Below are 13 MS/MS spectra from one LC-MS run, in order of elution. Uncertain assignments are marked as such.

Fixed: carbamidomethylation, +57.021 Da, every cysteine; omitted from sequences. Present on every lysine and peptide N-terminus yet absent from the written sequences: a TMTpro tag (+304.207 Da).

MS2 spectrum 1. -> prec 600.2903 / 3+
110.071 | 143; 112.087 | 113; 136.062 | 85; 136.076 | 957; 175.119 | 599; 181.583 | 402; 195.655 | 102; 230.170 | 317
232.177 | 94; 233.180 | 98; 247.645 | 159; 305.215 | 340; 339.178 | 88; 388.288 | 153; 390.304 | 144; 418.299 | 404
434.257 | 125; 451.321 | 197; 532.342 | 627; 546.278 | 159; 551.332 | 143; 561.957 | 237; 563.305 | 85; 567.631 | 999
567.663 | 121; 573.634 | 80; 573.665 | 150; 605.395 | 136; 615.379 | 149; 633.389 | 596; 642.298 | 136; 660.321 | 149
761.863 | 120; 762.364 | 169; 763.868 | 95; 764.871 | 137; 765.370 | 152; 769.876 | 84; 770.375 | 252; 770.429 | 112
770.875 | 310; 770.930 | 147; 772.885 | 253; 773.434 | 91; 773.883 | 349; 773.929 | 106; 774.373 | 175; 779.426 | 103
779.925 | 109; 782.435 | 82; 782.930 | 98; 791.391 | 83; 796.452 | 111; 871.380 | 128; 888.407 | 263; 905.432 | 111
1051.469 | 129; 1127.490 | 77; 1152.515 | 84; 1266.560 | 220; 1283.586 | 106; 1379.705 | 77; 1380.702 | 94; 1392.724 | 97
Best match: INTYNNNS[Phospho]YRR
Match probability: 99%
Alternatives: none found
Formula: C67[13C]7H117N22[15N]2O26P
Cleavages seen: 6 of 10
From protein: Protein CINCH (PF3D7_0407800, Q9U0K8)
Order not fixed by the main ion series: N5-S8, Y9-R10
Peak annotations: [(112.087, "immonium R-NH3"), (136.076, "immonium Y"), (175.119, "y1+"), (247.645, "y3++"), (305.215, "tag ion"), (339.178, "y5-H3PO4++"), (390.304, "a1+"), (418.299, "b1+"), (532.342, "b2+"), (563.305, "y4-H3PO4+"), (567.631, "precursor-H3PO4+++"), (605.395, "a3+"), (615.379, "b3-H2O+"), (633.389, "b3+"), (642.298, "y10-H3PO4++"), (779.426, "b4-NH3+"), (791.391, "y6-H3PO4+"), (796.452, "b4+"), (905.432, "y7-H3PO4+"), (1283.586, "y10-H3PO4+")]

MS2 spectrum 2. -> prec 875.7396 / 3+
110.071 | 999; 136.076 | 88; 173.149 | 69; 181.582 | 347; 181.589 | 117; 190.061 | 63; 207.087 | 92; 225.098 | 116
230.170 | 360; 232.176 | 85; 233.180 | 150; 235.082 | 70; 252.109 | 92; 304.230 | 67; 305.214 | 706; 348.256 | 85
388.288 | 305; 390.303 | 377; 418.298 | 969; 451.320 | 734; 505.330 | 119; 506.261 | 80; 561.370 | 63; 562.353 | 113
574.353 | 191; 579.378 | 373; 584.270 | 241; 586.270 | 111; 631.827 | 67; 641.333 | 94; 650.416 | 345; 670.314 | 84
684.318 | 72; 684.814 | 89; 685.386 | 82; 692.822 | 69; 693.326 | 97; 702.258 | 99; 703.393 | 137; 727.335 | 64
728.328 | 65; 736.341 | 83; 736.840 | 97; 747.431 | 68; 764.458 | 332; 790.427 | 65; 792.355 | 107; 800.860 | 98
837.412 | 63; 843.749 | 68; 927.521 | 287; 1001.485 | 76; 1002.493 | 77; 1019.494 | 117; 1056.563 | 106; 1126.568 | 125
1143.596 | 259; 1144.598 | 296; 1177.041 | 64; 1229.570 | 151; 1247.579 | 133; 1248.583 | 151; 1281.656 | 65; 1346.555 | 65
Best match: ISS[Phospho]ESNDNNHSEYNAQK
Match probability: 75%
Alternatives: ISSES[Phospho]NDNNHSEYNAQK 20%
The fragments leave the site open.
From protein: TOM1-like protein, putative (PF3D7_1307700, Q8IEN8)
Peak annotations (first sequence): [(110.071, "immonium H"), (136.076, "immonium Y"), (207.087, "internal HS-H2O"), (225.098, "internal HS"), (252.109, "internal NH"), (305.214, "tag ion"), (390.303, "a1+"), (418.298, "b1+"), (451.320, "y1+"), (505.330, "b2+"), (561.370, "y2-H2O+"), (562.353, "y2-NH3+"), (574.353, "b3-H3PO4+"), (579.378, "y2+"), (631.827, "y8-H2O++"), (650.416, "y3+"), (692.822, "b10-H3PO4++"), (693.326, "b10-H3PO4++ isotope"), (703.393, "b4-H3PO4+"), (736.341, "b11-H3PO4++"), (736.840, "b11-H3PO4++ isotope"), (747.431, "y4-NH3+"), (764.458, "y4+"), (790.427, "b5-H3PO4+"), (800.860, "b12-H3PO4++"), (927.521, "y5+"), (1019.494, "b7-H3PO4+"), (1056.563, "y6+"), (1126.568, "y7-NH3+"), (1143.596, "y7+"), (1144.598, "y7+ isotope"), (1247.579, "b9-H3PO4+"), (1248.583, "b9-H3PO4+ isotope")]

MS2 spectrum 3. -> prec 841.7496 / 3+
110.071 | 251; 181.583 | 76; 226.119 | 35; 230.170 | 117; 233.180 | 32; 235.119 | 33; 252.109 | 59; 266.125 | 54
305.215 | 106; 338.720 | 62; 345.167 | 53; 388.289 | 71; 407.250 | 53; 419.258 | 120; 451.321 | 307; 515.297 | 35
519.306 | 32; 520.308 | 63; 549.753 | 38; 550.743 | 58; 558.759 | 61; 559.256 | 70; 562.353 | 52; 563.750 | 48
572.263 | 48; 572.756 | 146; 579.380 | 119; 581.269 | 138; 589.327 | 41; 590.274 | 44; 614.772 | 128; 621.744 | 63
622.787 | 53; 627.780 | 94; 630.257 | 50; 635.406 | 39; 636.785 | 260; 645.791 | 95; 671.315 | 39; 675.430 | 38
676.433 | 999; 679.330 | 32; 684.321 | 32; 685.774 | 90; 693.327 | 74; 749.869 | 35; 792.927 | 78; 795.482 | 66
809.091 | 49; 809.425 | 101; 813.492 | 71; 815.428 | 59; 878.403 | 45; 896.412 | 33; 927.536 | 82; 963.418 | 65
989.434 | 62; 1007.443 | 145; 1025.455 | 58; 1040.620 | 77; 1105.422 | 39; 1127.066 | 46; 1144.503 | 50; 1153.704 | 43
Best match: NTS[Phospho]CEEHQIINHPQK
Match probability: 95%
Alternatives: none found
Formula: C91[13C]14H170N27[15N]4O36PS
Cleavages seen: 11 of 14
From protein: Tetratricopeptide repeat protein, putative (PF3D7_1303700, Q8IES8)
Order not fixed by the main ion series: S3-E6
Peak annotations: [(110.071, "immonium H"), (226.119, "internal PQ"), (235.119, "internal HP"), (252.109, "internal NH"), (266.125, "internal HQ"), (305.215, "tag ion"), (338.720, "y3++"), (407.250, "y4++"), (419.258, "b1+"), (451.321, "y1+"), (520.308, "b2+"), (562.353, "y2-NH3+"), (572.756, "b7-H3PO4++"), (579.380, "y2+"), (589.327, "b3-H3PO4+"), (621.744, "b7++"), (636.785, "b8-H3PO4++"), (676.433, "y3+"), (685.774, "b8++"), (693.327, "b9-H3PO4++"), (749.869, "b10-H3PO4++"), (795.482, "y4-H2O+"), (809.091, "precursor-H3PO4+++"), (809.425, "precursor-H3PO4+++ isotope"), (813.492, "y4+"), (878.403, "b5-H3PO4+"), (927.536, "y5+"), (1007.443, "b6-H3PO4+"), (1040.620, "y6+"), (1105.422, "b6+"), (1144.503, "b7-H3PO4+"), (1153.704, "y7+")]

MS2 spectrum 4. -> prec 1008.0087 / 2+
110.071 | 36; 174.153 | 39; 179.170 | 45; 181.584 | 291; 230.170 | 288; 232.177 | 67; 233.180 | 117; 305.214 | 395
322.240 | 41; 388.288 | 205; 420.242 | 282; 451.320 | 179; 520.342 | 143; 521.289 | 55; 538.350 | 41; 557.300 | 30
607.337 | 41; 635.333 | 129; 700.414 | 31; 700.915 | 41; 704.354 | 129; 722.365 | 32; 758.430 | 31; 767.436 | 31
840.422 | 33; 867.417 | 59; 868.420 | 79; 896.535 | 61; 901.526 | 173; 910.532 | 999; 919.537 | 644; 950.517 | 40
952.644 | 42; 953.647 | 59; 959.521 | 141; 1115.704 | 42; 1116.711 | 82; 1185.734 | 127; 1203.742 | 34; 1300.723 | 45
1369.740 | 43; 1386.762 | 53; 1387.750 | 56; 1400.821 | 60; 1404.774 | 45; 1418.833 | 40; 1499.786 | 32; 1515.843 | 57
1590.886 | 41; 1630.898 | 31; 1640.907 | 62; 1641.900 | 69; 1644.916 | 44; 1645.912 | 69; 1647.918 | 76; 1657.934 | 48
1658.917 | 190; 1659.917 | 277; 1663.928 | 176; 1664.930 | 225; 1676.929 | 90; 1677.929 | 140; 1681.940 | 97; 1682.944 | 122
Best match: DTNS[Phospho]YKS[Phospho]K
Match probability: 90%
Alternatives: none found
Formula: C63[13C]21H140N14[15N]6O31P2
Cleavages seen: 4 of 7
From protein: Ubiquitin-like protein, putative (PF3D7_0922100, Q8I2T2)
Order not fixed by the main ion series: S4-S7
Peak annotations: [(305.214, "tag ion"), (420.242, "b1+"), (451.320, "y1+"), (520.342, "y2-H3PO4+"), (521.289, "b2+"), (635.333, "b3+"), (704.354, "b4-H3PO4+"), (867.417, "b5-H3PO4+"), (952.644, "y3-H3PO4+"), (1115.704, "y4-H3PO4+")]

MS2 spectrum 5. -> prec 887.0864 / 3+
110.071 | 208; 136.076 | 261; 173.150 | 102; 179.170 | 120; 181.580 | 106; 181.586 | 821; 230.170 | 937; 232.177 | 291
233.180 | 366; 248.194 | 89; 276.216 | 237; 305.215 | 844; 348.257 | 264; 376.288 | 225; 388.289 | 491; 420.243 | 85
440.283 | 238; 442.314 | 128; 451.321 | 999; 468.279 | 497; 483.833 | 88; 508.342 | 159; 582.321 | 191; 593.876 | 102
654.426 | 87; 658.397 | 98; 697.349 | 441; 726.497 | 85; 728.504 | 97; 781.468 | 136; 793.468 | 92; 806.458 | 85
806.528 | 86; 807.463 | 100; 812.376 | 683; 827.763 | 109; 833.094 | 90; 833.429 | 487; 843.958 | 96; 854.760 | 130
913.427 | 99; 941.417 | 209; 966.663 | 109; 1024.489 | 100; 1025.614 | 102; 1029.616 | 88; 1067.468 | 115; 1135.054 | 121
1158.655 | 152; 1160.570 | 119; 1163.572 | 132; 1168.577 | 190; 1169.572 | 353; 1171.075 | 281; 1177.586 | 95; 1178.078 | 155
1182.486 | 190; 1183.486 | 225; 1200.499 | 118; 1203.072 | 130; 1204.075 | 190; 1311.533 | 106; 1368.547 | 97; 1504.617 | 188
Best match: YNDDEGS[Phospho]DEGYM[Oxidation]KK
Match probability: 90%
Alternatives: YNDDEGSDEGY[Phospho]M[Oxidation]KK 5%
The fragments leave the site open.
Formula: C92[13C]21H175N20[15N]6O42PS
Cleavages seen: 7 of 13
From protein: rRNA (Cytosine-C(5))-methyltransferase, putative (PF3D7_1129400, Q8II69)
Order not fixed by the main ion series: G6-M12
Peak annotations (first sequence): [(136.076, "immonium Y"), (305.215, "tag ion"), (440.283, "a1+"), (442.314, "y2++"), (451.321, "y1+"), (468.279, "b1+"), (582.321, "b2+"), (697.349, "b3+"), (812.376, "b4+"), (913.427, "a5+"), (941.417, "b5+"), (966.663, "y3-CH4SO+"), (1067.468, "b7-H3PO4+"), (1182.486, "b8-H3PO4+"), (1183.486, "b8-H3PO4+ isotope"), (1311.533, "b9-H3PO4+"), (1368.547, "b10-H3PO4+")]

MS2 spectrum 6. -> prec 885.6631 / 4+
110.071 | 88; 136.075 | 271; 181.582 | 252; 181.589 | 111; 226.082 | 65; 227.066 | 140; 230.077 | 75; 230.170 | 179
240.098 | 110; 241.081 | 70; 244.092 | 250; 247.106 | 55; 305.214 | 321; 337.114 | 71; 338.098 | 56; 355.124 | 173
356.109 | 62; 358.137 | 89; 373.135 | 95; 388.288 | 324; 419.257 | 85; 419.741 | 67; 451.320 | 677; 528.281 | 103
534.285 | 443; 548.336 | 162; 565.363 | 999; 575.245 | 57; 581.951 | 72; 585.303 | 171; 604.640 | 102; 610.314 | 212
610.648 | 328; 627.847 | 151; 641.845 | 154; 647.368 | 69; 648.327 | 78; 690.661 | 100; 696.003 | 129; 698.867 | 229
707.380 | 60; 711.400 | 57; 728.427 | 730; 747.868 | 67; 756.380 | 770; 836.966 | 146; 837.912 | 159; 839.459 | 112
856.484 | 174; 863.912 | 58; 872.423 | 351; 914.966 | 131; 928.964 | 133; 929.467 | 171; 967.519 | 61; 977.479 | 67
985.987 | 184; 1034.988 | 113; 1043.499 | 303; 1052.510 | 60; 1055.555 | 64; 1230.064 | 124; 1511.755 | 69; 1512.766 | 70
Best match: NDIHRDNINDYS[Phospho]LNDQEDQQYNK
Match probability: 99%
Alternatives: none found
Formula: C133[13C]14H226N39[15N]4O56P
Cleavages seen: 13 of 22
From protein: ATP-dependent RNA helicase DHX57, putative (PF3D7_0310500, O77360)
Order not fixed by the main ion series: H4-D6, S12-Q19
Peak annotations: [(110.071, "immonium H"), (136.075, "immonium Y"), (230.077, "internal DN"), (244.092, "internal DQ"), (305.214, "tag ion"), (355.124, "internal DQE-H2O"), (358.137, "internal NDQ"), (373.135, "internal DQE"), (419.257, "b1+"), (451.320, "y1+"), (528.281, "b6++"), (534.285, "b2+"), (548.336, "y2-NH3+"), (565.363, "y2+"), (585.303, "b7++"), (641.845, "b8++"), (647.368, "b3+"), (698.867, "b9++"), (711.400, "y3-NH3+"), (728.427, "y3+"), (747.868, "b10-NH3++"), (756.380, "b10++"), (837.912, "b11++"), (839.459, "y4-NH3+"), (856.484, "y4+"), (872.423, "b12-H3PO4++"), (928.964, "b13-H3PO4++"), (929.467, "b13-H3PO4++ isotope"), (967.519, "y5-NH3+"), (985.987, "b14-H3PO4++"), (1043.499, "b15-H3PO4++"), (1055.555, "b6+"), (1511.755, "b10+"), (1512.766, "b10+ isotope")]

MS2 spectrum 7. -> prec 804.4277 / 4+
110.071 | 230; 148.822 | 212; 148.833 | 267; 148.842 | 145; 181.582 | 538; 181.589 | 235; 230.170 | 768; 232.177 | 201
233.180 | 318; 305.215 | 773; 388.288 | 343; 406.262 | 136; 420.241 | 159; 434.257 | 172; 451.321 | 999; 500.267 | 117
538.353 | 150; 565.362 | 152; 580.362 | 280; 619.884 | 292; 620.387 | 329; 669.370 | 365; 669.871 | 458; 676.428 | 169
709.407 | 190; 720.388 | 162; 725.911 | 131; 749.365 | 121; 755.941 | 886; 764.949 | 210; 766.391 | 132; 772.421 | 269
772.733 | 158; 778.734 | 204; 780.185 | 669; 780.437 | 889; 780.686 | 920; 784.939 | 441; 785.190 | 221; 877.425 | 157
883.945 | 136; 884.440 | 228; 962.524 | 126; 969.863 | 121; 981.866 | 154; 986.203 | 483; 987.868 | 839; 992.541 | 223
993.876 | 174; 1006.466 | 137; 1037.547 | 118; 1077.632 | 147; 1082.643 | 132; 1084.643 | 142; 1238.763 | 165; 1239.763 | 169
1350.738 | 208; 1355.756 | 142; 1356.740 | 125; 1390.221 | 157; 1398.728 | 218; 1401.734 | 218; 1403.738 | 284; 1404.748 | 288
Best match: EEGEQEKS[Phospho]EELPKEEK
Match probability: 99%
Alternatives: none found
Formula: C111[13C]28H229N24[15N]8O50P
Cleavages seen: 9 of 15
From protein: Pre-mRNA-splicing factor CWC2, putative (PF3D7_0515000, Q8I3V8)
Order not fixed by the main ion series: E2-E4, K7-E10, P12-K13
Peak annotations: [(305.215, "tag ion"), (406.262, "a1+"), (434.257, "b1+"), (451.321, "y1+"), (580.362, "y2+"), (619.884, "y5++"), (620.387, "y5++ isotope"), (676.428, "y6++"), (709.407, "y3+"), (749.365, "b4+"), (877.425, "b5+"), (1006.466, "b6+"), (1238.763, "y5+"), (1239.763, "y5+ isotope")]

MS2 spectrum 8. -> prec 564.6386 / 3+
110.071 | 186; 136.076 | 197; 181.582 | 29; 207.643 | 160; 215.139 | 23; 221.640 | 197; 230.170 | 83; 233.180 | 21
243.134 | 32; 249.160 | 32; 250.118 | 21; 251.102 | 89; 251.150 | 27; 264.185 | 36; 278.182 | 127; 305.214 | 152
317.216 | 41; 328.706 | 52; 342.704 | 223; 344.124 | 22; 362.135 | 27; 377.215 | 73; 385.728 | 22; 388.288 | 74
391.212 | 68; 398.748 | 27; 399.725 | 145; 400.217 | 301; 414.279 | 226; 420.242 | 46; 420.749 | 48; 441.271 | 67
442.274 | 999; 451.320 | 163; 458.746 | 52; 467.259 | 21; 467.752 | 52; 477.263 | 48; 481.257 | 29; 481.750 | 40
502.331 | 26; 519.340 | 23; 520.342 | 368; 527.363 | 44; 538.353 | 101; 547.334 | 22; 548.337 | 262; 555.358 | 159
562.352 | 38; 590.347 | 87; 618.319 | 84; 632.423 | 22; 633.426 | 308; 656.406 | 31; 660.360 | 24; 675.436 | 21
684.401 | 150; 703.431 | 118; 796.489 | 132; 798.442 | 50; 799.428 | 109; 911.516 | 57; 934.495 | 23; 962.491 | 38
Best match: HLENYIS[Phospho]K
Match probability: 99%
Alternatives: none found
Formula: C61[13C]14H121N14[15N]4O23P
Cleavages seen: 7 of 7
From protein: EF-hand calcium-binding domain-containing protein, putative (PF3D7_1025000, Q8IJF4)
Order not fixed by the main ion series: none
Peak annotations: [(110.071, "immonium H"), (136.076, "immonium Y"), (215.139, "internal LE-CO"), (221.640, "b1++"), (243.134, "internal LE"), (278.182, "b2++"), (305.214, "tag ion"), (317.216, "y3-H3PO4++"), (342.704, "b3++"), (391.212, "b4-NH3++"), (398.748, "y4-H3PO4++"), (399.725, "b4++"), (414.279, "a1+"), (442.274, "b1+"), (451.320, "y1+"), (481.257, "b5++"), (520.342, "y2-H3PO4+"), (527.363, "a2+"), (555.358, "b2+"), (618.319, "y2+"), (633.426, "y3-H3PO4+"), (656.406, "a3+"), (684.401, "b3+"), (796.489, "y4-H3PO4+"), (798.442, "b4+")]

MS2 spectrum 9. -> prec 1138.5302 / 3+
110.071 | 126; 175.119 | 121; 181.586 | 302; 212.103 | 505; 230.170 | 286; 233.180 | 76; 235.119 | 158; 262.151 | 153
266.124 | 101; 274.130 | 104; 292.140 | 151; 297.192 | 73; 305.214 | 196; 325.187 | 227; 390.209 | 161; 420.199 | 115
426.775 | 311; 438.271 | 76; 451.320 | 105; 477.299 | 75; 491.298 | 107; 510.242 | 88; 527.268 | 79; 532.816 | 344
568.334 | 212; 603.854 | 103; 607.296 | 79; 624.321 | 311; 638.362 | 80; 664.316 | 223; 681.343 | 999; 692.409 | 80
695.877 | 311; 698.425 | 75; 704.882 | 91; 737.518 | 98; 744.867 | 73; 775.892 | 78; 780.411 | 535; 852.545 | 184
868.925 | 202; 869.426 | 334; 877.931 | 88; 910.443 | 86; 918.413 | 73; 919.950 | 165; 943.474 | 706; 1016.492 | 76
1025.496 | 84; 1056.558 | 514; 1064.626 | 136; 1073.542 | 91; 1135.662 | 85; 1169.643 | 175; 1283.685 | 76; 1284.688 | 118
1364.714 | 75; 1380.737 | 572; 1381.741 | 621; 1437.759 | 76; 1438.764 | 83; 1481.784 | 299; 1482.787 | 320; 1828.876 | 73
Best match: KDET[Phospho]AAS[Phospho]DCADTPNILYVGPHQSR
Match probability: 60%
Alternatives: KDET[Phospho]AASDCADT[Phospho]PNILYVGPHQSR 35%
The fragments leave the site open.
From protein: Polyadenylate-binding protein (PF3D7_1224300, Q8I5H4)
Peak annotations (first sequence): [(110.071, "immonium H"), (175.119, "y1+"), (212.103, "internal PN"), (235.119, "internal PH"), (262.151, "y2+"), (266.124, "internal HQ"), (292.140, "internal GPH"), (305.214, "tag ion"), (325.187, "internal PNI"), (390.209, "y3+"), (420.199, "internal GPHQ"), (426.775, "b2++"), (438.271, "internal PNIL"), (491.298, "b3++"), (510.242, "y4-NH3+"), (527.268, "y4+"), (532.816, "b4-H3PO4++"), (568.334, "b5-H3PO4++"), (603.854, "b6-H3PO4++"), (607.296, "y5-NH3+"), (624.321, "y5+"), (664.316, "y6-NH3+"), (681.343, "y6+"), (737.518, "b1+"), (744.867, "b8-H3PO4++"), (780.411, "y7+"), (852.545, "b2+"), (943.474, "y8+"), (1056.558, "y9+"), (1064.626, "b4-H3PO4+"), (1135.662, "b5-H3PO4+"), (1169.643, "y10+"), (1283.685, "y11+"), (1284.688, "y11+ isotope"), (1380.737, "y12+"), (1381.741, "y12+ isotope"), (1481.784, "y13+"), (1482.787, "y13+ isotope")]

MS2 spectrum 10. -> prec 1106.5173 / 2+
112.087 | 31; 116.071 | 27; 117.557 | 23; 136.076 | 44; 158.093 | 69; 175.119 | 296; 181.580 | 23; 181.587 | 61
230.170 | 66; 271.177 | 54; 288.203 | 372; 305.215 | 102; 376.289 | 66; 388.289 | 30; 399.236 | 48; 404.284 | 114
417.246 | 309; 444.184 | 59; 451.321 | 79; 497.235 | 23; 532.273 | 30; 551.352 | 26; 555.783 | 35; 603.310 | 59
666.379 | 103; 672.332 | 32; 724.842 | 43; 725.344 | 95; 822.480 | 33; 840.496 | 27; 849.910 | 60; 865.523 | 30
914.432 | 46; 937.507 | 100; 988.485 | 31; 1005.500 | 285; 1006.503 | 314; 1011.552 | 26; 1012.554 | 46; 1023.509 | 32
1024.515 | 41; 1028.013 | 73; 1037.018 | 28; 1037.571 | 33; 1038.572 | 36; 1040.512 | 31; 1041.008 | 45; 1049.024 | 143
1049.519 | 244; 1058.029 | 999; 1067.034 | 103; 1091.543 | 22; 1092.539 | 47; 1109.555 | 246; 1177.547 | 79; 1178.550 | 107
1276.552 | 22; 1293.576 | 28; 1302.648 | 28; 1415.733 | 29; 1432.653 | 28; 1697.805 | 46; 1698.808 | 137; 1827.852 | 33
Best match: VFDRDGDGYIS[Phospho]ADELR
Match probability: 99%
Alternatives: none found
Formula: C86[13C]7H144N23[15N]2O35P
Cleavages seen: 11 of 15
From protein: Calmodulin (CAM, P62203)
Order not fixed by the main ion series: G6-D7, G8-S11
Peak annotations: [(112.087, "immonium R-NH3"), (136.076, "immonium Y"), (158.093, "y1-NH3+"), (175.119, "y1+"), (271.177, "y2-NH3+"), (288.203, "y2+"), (305.215, "tag ion"), (376.289, "a1+"), (399.236, "y3-H2O+"), (404.284, "b1+"), (417.246, "y3+"), (444.184, "internal DRDG"), (532.273, "y4+"), (551.352, "b2+"), (603.310, "y5+"), (666.379, "b3+"), (672.332, "y6-H3PO4+"), (724.842, "y13-H3PO4++"), (822.480, "b4+"), (937.507, "b5+"), (1005.500, "y9-H3PO4+"), (1006.503, "y9-H3PO4+ isotope"), (1091.543, "b7-H2O+"), (1092.539, "b7-NH3+"), (1109.555, "b7+"), (1177.547, "y11-H3PO4+"), (1178.550, "y11-H3PO4+ isotope"), (1697.805, "b13-H3PO4+")]

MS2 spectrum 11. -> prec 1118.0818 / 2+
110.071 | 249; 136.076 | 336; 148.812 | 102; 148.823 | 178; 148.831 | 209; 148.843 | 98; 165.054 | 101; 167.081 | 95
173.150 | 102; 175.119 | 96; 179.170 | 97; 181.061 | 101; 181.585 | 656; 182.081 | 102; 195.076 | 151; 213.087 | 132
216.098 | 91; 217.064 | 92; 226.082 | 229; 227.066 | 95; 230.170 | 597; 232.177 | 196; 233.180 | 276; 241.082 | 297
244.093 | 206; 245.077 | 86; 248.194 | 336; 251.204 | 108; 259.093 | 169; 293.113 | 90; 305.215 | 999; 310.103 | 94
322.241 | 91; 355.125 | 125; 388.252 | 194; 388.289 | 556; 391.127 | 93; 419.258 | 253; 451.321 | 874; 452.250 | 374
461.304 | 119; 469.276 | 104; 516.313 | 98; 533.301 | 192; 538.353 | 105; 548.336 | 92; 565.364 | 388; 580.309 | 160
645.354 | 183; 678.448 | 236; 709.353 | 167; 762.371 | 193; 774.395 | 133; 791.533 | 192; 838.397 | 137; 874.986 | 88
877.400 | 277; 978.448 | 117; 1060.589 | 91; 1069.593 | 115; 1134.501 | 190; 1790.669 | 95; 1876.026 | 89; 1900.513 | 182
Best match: NNNDDTSS[Phospho]LVLLNK
Match probability: 55%
Alternatives: NNNDDTS[Phospho]SLVLLNK 40%
The fragments leave the site open.
From protein: Phd finger protein, putative (PF3D7_0310200, O77336)
Peak annotations (first sequence): [(305.215, "tag ion"), (419.258, "b1+"), (451.321, "y1+"), (533.301, "b2+"), (548.336, "y2-NH3+"), (565.364, "y2+"), (678.448, "y3+"), (762.371, "b4+"), (791.533, "y4+"), (877.400, "b5+"), (978.448, "b6+"), (1134.501, "b8-H3PO4+")]

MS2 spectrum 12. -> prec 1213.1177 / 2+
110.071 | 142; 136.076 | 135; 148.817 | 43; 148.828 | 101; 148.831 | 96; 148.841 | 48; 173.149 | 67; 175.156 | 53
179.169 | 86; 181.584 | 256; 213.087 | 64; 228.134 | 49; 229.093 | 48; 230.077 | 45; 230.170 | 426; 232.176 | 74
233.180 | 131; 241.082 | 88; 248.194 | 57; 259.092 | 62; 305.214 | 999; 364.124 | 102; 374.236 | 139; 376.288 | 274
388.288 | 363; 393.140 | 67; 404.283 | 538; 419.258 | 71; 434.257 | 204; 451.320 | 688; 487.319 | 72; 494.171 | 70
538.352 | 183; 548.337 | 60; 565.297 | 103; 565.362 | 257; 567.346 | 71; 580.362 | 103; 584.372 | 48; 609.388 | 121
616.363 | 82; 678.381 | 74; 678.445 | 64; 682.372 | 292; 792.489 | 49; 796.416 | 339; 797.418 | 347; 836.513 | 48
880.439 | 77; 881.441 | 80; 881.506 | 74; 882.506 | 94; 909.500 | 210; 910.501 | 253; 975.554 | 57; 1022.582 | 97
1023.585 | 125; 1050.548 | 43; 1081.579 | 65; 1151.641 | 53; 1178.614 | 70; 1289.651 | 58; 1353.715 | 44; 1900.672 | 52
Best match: VYDNIIQSDS[Phospho]NNLNK
Match probability: 80%
Alternatives: VYDNIIQS[Phospho]DSNNLNK 15%
The fragments leave the site open.
From protein: Uncharacterized protein (PF3D7_1019700, Q8IJK5)
Peak annotations (first sequence): [(136.076, "immonium Y"), (305.214, "tag ion"), (376.288, "a1+"), (393.140, "internal YDN"), (404.283, "b1+"), (451.320, "y1+"), (548.337, "y2-NH3+"), (565.362, "y2+"), (567.346, "b2+"), (678.445, "y3+"), (682.372, "b3+"), (792.489, "y4+"), (796.416, "b4+"), (797.418, "b4+ isotope"), (881.506, "a5+"), (909.500, "b5+"), (975.554, "y6-H3PO4+"), (1022.582, "b6+")]

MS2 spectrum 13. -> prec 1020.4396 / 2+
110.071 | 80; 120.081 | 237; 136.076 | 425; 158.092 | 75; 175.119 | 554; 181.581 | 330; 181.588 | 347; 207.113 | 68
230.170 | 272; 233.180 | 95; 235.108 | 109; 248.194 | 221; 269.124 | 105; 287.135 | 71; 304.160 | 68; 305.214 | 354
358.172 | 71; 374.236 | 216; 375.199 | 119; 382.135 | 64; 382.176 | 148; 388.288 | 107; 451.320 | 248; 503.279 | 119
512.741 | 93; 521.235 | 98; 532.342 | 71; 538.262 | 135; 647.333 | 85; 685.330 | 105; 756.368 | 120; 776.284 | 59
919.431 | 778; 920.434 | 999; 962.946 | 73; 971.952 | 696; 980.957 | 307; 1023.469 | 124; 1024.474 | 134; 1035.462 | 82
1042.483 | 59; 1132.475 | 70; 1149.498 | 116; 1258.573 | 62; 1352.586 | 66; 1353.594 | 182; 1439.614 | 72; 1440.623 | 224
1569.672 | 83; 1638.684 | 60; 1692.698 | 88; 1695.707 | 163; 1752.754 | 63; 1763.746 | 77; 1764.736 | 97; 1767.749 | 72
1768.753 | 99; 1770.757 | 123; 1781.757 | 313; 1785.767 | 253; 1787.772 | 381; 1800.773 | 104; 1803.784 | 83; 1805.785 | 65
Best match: S[Phospho]ESGFNDYAFYAER
Match probability: 95%
Alternatives: none found
Formula: C82[13C]7H124N19[15N]2O32P
Cleavages seen: 9 of 13
From protein: Uncharacterized protein (PF3D7_1206300, A0A143ZZM5)
Order not fixed by the main ion series: S1-E2, G4-D7
Peak annotations: [(120.081, "immonium F"), (136.076, "immonium Y"), (158.092, "y1-NH3+"), (175.119, "y1+"), (287.135, "y2-NH3+"), (304.160, "y2+"), (305.214, "tag ion"), (358.172, "y3-NH3+"), (375.199, "y3+"), (382.176, "internal YAF"), (503.279, "b2-H3PO4+"), (521.235, "y4-NH3+"), (538.262, "y4+"), (647.333, "b4-H3PO4+"), (685.330, "y5+"), (756.368, "y6+"), (919.431, "y7+"), (1023.469, "b7-H3PO4+"), (1024.474, "b7-H3PO4+ isotope"), (1352.586, "y11+"), (1439.614, "y12+")]

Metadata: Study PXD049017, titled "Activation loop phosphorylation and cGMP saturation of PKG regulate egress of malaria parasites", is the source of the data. The sample material stems from Plasmodium falciparum 3D7. Recorded for this sample: strain: 3D7; material: schizonts; treatment: compound 2 for 2 h then washout for 15 min; extract: phosphopeptides (SMOAC TiO2 and Fe-NTA), high pH reversed-phase fraction; tmt mix: PKG-GFP control, pkg T695A and pkg T695E lines (rapamycin treated), 3 biological x 2 technical replicates; fraction: 4. Protein cleavage by trypsin. How were the spectra acquired? On Orbitrap Eclipse, using HCD.